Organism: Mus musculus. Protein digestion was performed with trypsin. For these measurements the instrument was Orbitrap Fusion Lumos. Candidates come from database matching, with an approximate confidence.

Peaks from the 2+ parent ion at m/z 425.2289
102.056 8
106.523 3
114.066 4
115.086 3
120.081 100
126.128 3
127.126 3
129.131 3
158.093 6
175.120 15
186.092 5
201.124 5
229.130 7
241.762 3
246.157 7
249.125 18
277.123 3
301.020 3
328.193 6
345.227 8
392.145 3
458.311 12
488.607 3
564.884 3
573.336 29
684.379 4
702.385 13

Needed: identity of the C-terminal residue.
That is arginine (R).

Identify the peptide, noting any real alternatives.
1. FEDIVAR	very high

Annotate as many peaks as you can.
175.120 → y1
246.157 → y2
345.227 → y3
458.311 → y4
573.336 → y5
702.385 → y6
277.123 → b2
392.145 → b3
158.093 → y1-NH3
229.130 → y2-NH3
328.193 → y3-NH3
684.379 → y6-H2O
249.125 → a2
102.056 → imm(E)
120.081 → imm(F)